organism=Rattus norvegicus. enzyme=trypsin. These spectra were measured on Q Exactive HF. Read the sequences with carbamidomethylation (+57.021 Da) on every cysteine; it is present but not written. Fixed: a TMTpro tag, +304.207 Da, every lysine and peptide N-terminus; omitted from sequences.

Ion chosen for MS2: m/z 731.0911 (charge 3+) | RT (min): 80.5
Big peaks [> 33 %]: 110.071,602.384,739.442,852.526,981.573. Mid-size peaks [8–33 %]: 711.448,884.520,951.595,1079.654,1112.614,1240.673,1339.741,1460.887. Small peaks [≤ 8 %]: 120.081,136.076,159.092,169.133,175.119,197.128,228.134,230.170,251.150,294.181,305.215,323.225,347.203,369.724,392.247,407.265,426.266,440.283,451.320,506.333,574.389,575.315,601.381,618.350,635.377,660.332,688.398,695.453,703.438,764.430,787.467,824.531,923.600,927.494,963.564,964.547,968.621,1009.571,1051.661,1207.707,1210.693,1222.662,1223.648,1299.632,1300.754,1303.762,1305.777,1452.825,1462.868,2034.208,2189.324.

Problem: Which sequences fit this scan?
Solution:
- SPLHLVQMPPVIVETAR - confident

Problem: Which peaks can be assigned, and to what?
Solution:
- y1, 175.119
- y3, 347.203
- y5, 575.315
- y6, 688.398
- y7, 787.467
- y8, 884.520
- y9, 981.573
- y10, 1112.614
- y11, 1240.673
- y12, 1339.741
- y13, 1452.825
- b1, 392.247
- b3, 602.384
- b4, 739.442
- b5, 852.526
- b6, 951.595
- b7, 1079.654
- b8, 1210.693
- y9-H2O, 963.564
- y9-NH3, 964.547
- y11-H2O, 1222.662
- y11-NH3, 1223.648
- a3, 574.389
- a4, 711.448
- a5, 824.531
- a6, 923.600
- a7, 1051.661
- internal PV-CO, 169.133
- internal PV, 197.128
- internal VQ, 228.134
- internal LH, 251.150
- internal PPV, 294.181
- internal PPVI, 407.265
- internal PPVIV, 506.333
- internal PPVIVE, 635.377
- immonium H, 110.071
- whole tag, 305.215